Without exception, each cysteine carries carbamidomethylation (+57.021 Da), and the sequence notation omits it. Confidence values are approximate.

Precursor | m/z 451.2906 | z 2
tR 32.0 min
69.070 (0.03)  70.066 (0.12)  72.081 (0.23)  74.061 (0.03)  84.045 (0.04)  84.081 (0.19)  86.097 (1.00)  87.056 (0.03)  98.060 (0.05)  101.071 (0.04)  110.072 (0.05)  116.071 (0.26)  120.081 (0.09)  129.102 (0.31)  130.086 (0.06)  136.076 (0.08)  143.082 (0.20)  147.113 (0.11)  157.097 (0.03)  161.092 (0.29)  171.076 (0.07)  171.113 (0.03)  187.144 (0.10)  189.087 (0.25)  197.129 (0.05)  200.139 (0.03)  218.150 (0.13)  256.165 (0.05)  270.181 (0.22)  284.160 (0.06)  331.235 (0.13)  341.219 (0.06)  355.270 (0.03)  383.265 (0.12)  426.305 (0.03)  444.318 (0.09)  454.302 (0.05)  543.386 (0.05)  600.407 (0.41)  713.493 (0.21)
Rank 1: STIGVLLAK, 99%
Elemental formula: C41H76N10O12
Theoretical neutral mass: 900.5644 Da
Cleavages seen: 7 of 8
Source protein: Shikimate kinase (aroK, B0MHW5)
Protein's organism: Anaerostipes caccae
Observed mass: 900.567 Da
Order taken from the database: S1-T2
Peak labels:
  86.097 immonium L/I
  600.407 y6
  129.102 y1-H2O
  161.092 a2
  189.087 b2
  72.081 immonium V
  270.181 int IGV
  713.493 y7
  84.081 immonium K-NH3
  331.235 y3
  218.150 y2
  383.265 int IGVL
  147.113 y1
  444.318 y4
  171.076 b2-H2O
  130.086 y1-NH3
  284.160 b3-H2O
  543.386 y5
  157.097 int GV
  74.061 immonium T
  171.113 int IG
  200.139 y2-H2O
  426.305 y4-H2O

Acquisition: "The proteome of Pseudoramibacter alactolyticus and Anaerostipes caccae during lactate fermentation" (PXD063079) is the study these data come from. The study's record names Anaerostipes caccae and Pseudoramibacter alactolyticus. Sample conditions: material: cells; time: mid-exponential phase. The proteins had been digested by trypsin. The mass spectrometer used was Q Exactive, with HCD as the fragmentation method.